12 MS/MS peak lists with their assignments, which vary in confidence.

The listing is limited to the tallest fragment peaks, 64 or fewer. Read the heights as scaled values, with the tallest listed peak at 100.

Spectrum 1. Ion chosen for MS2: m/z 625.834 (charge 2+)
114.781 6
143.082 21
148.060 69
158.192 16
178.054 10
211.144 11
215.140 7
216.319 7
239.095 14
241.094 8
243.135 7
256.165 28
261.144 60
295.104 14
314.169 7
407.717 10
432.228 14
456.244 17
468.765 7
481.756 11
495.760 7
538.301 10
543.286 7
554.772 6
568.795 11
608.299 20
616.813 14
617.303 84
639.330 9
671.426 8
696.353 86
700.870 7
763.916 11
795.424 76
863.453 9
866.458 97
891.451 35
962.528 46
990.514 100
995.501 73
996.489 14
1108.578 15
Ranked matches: unknown

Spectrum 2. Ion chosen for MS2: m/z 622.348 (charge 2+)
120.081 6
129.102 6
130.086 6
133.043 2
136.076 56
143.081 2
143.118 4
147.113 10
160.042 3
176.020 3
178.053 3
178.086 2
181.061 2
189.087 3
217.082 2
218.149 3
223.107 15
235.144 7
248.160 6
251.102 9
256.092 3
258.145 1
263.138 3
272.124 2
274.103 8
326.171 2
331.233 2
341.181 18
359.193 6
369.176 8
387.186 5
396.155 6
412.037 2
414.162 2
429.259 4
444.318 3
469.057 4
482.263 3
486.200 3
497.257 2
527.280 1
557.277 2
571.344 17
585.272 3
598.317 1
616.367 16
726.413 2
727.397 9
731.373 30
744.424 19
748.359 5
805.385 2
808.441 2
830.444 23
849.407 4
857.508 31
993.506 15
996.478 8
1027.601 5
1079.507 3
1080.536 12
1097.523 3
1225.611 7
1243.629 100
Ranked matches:
1. TDVALGQEVAIK 0.80
2. TDVALQGEVAIK 0.05
3. none of these 0.15
These differ by one swap of neighbours.
Peaks accounted for under the best match: 147.113: y1, 331.233: y3, 744.424: y7, 857.508: y8, 429.259: y8++, 217.082: b2, 387.186: b4, 129.102: y1-H2O, 130.086: y1-NH3, 726.413: y7-H2O, 727.397: y7-NH3, 369.176: b4-H2O, 482.263: b5-H2O, 189.087: a2, 359.193: a4

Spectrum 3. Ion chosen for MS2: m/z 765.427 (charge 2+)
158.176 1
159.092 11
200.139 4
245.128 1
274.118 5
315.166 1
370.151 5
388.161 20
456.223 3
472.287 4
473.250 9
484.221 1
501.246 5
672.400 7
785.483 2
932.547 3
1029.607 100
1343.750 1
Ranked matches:
1. WSNIPFITVPLSR 0.99
Protein's organism: Homo sapiens
Peaks accounted for: 472.287: y4, 672.400: y6, 785.483: y7, 932.547: y8, 1029.607: y9, 1343.750: y12, 274.118: b2, 388.161: b3, 501.246: b4, 245.128: y2-NH3, 370.151: b3-H2O, 484.221: b4-NH3, 473.250: a4, 315.166: SNI internal, 159.092: imm. W

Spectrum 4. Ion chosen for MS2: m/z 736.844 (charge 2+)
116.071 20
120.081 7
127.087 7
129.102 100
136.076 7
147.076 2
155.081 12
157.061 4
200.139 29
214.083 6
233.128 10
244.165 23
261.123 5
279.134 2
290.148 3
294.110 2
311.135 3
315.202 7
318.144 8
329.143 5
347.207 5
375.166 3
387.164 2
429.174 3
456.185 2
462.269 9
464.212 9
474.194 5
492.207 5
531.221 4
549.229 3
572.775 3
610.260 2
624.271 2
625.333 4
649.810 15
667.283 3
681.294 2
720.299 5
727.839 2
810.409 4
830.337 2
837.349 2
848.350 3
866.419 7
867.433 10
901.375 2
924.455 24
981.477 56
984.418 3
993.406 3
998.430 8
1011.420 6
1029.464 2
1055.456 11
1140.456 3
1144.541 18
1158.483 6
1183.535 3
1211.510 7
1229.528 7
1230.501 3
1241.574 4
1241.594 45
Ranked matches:
1. SSGPYGGGGQYFAKP 0.99
Peaks accounted for: 116.071: y1, 244.165: y2, 315.202: y3, 462.269: y4, 625.333: y5, 810.409: y7, 867.433: y8, 924.455: y9, 981.477: y10, 1144.541: y11, 572.775: y11++, 1241.594: y12, 649.810: y13++, 329.143: b4, 492.207: b5, 549.229: b6, 720.299: b9, 848.350: b10, 1011.420: b11, 1158.483: b12, 1229.528: b13, 157.061: b2-H2O, 214.083: b3-H2O, 311.135: b4-H2O, 474.194: b5-H2O, 531.221: b6-H2O, 830.337: b10-H2O, 993.406: b11-H2O, 1211.510: b13-H2O, 147.076: a2, 464.212: a5, 727.839: p-H2O++, 127.087: GP-CO internal, 155.081: GP internal, 200.139: AK internal, 233.128: PY-CO internal, 261.123: PY internal, 318.144: GPY internal, 347.207: FAK internal, 375.166: GPYG internal, 120.081: imm. F, 136.076: imm. Y

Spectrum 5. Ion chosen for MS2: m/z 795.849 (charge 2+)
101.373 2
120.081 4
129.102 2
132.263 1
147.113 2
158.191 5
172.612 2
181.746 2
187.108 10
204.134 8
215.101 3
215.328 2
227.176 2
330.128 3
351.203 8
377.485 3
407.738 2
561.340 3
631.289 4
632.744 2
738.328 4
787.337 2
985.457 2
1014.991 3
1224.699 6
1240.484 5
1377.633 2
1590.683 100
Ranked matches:
1. DVDFEGTDEPIFGK and a sodium ion in place of a proton (+21.982 Da), position not fixed by the fragments 0.90
Protein's organism: Homo sapiens
Peaks accounted for: 147.113: y1, 204.134: y2, 351.203: y3, 561.340: y5, 985.457: y9, 631.289: y11++, 738.328: y13++, 215.101: b2, 330.128: b3, 1240.484: b11, 129.102: y1-H2O, 187.108: a2, 787.337: p-NH3++, 1590.683: p, 120.081: imm. F

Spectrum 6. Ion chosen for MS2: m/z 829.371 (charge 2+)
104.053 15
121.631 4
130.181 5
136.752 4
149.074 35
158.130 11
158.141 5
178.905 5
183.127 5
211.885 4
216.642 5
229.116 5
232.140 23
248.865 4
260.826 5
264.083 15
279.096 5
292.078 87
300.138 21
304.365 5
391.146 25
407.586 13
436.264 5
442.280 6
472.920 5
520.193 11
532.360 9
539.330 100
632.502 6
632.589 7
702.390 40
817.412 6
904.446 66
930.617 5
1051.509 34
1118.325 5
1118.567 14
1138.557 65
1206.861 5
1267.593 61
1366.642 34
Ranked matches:
1. MC(+57.02)VESFSDYPPLGR 0.99
Peaks accounted for: 232.140: y2, 442.280: y4, 539.330: y5, 702.390: y6, 817.412: y7, 904.446: y8, 1051.509: y9, 1138.557: y10, 1267.593: y11, 1366.642: y12, 292.078: b2, 391.146: b3, 520.193: b4, 264.083: a2, 229.116: VE internal, 279.096: DY internal, 104.053: imm. M

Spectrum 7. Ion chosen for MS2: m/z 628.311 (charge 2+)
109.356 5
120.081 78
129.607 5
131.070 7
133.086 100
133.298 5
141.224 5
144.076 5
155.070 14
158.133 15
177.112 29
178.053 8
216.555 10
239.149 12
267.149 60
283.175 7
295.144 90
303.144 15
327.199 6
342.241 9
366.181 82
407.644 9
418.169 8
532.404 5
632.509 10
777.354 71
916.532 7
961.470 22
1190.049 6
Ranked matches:
1. FFALPYVDHF 0.99
Protein's organism: Homo sapiens
Peaks accounted for: 303.144: y2, 418.169: y3, 777.354: y6, 961.470: y8, 295.144: b2, 366.181: b3, 267.149: a2, 120.081: imm. F

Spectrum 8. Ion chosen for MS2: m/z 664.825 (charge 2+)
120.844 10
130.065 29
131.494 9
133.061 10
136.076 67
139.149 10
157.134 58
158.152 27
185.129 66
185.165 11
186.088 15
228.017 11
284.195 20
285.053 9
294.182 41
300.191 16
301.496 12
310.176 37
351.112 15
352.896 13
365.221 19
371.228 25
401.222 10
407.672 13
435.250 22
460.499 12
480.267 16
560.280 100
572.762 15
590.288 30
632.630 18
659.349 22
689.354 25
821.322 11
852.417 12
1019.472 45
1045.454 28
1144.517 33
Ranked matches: unidentified

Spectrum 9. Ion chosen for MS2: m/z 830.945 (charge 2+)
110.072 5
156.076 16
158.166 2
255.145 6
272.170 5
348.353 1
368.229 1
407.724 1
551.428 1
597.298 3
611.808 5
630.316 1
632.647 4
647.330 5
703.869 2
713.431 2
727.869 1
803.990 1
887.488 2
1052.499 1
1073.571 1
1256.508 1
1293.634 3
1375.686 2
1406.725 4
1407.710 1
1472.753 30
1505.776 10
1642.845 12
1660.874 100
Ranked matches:
1. RPLDDGVGNQLGALVH 0.90
Protein's organism: Homo sapiens
Peaks accounted for: 156.076: y1, 255.145: y2, 368.229: y3, 1407.710: y14, 597.298: b5, 1052.499: b10, 611.808: b12++, 1293.634: b13, 647.330: b13++, 1406.725: b14, 703.869: b14++, 1505.776: b15, 1660.874: p, 110.072: imm. H

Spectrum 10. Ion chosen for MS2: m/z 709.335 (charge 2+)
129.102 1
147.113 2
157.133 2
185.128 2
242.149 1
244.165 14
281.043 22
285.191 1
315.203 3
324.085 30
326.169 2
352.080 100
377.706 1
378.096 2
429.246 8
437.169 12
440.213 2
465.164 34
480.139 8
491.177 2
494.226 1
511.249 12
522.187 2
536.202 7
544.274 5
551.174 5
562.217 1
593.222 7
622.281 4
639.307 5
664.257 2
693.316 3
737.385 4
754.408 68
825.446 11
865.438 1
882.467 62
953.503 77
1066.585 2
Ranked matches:
1. C(+47.98)EALAGAPLDNAPK 0.85
2. none of these 0.15
Protein's organism: Homo sapiens
Peaks accounted for: 147.113: y1, 244.165: y2, 315.203: y3, 429.246: y4, 544.274: y5, 754.408: y7, 377.706: y7++, 825.446: y8, 882.467: y9, 953.503: y10, 1066.585: y11, 281.043: b2, 352.080: b3, 465.164: b4, 536.202: b5, 593.222: b6, 664.257: b7, 129.102: y1-H2O, 737.385: y7-NH3, 865.438: y9-NH3, 324.085: a3, 437.169: a4, 157.133: AL-CO internal, 185.128: AL internal, 242.149: LAG internal, 326.169: PLD internal, 440.213: PLDN internal, 511.249: PLDNA internal

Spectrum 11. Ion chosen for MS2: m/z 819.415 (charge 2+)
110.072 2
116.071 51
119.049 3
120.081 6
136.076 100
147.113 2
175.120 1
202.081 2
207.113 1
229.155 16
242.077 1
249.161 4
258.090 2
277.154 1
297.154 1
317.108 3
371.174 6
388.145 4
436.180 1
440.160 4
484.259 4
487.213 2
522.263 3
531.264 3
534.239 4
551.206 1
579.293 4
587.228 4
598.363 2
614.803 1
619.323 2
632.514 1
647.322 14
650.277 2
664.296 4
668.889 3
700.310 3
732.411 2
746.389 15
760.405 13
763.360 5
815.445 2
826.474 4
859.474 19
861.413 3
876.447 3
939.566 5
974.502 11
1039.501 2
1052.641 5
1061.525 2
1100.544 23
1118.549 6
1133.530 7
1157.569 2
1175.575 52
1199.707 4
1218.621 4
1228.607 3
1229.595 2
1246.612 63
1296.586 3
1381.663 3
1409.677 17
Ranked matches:
1. LPC(+57.02)IYLVDSGGAYLP 0.95
Protein's organism: Homo sapiens
Peaks accounted for: 116.071: y1, 229.155: y2, 371.174: b3, 484.259: b4, 647.322: b5, 760.405: b6, 859.474: b7, 974.502: b8, 1061.525: b9, 1118.549: b10, 1175.575: b11, 1246.612: b12, 1409.677: b13, 1100.544: b10-H2O, 1157.569: b11-H2O, 1228.607: b12-H2O, 619.323: a5, 732.411: a6, 1218.621: a12, 202.081: SGG internal, 249.161: IY-CO internal, 258.090: PC(+57.02) internal, 277.154: IY internal, 317.108: DSGG internal, 534.239: PC(+57.02)IY internal, 746.389: PC(+57.02)IYLV internal, 136.076: imm. Y

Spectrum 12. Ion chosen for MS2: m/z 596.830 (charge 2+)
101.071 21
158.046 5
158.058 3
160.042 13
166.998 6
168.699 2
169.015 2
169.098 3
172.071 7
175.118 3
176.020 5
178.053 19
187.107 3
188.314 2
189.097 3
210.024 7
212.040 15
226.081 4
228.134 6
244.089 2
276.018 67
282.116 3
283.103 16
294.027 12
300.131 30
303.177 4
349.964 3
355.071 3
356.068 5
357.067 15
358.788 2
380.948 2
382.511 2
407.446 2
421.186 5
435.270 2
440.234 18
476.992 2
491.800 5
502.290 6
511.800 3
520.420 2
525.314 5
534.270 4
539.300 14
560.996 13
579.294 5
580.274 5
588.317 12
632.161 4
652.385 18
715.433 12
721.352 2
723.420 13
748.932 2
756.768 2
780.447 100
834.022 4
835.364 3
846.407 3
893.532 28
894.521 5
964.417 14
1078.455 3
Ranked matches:
1. GNQLGALVHQR 0.99
Protein's organism: Homo sapiens
Peaks accounted for: 175.118: y1, 303.177: y2, 440.234: y3, 539.300: y4, 652.385: y5, 723.420: y6, 780.447: y7, 893.532: y8, 172.071: b2, 300.131: b3, 282.116: b3-H2O, 283.103: b3-NH3, 588.317: p-NH3++, 101.071: imm. Q

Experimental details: Source organism: Homo sapiens. Protease used: trypsin. The experiment used Q Exactive as its mass spectrometer. Fragments with a clear isotope pattern were recalculated as singly charged ions.